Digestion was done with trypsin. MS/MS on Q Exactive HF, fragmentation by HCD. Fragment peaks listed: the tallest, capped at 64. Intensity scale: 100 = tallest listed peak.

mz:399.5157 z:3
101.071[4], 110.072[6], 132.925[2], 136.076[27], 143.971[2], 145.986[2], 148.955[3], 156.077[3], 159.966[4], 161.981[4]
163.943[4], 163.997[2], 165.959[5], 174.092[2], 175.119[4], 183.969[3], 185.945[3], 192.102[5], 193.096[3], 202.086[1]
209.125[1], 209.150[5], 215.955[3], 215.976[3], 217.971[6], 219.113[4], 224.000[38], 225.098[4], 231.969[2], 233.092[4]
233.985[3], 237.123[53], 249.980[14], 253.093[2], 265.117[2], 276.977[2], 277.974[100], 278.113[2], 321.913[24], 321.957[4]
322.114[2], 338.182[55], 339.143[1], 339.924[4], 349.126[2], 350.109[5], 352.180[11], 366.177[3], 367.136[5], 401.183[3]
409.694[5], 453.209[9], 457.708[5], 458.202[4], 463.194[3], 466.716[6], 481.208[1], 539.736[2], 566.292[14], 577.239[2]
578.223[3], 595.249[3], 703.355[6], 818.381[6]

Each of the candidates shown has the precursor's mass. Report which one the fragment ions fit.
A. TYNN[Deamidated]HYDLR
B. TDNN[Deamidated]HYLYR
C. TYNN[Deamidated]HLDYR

Candidate C, TYNN[Deamidated]HLDYR. Totals of matched b and y ions: 8 for A, 2 for B and 10 for C.

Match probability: 0.99
Ion assignments: 110.072 (imm(H)) | 136.076 (imm(Y)) | 175.119 (y1+) | 225.098 (internal N[Deamidated]H-CO) | 237.123 (a2+) | 253.093 (internal N[Deamidated]H) | 265.117 (b2+) | 278.113 (internal YN) | 338.182 (y2+) | 352.180 (y5++) | 366.177 (internal N[Deamidated]HL) | 367.136 (internal NN[Deamidated]H) | 401.183 (y6-NH3++) | 409.694 (y6++) | 453.209 (y3+) | 457.708 (y7-H2O++) | 458.202 (y7-NH3++) | 466.716 (y7++) | 481.208 (internal N[Deamidated]HLD) | 539.736 (y8-NH3++) | 566.292 (y4+) | 703.355 (y5+) | 818.381 (y6+)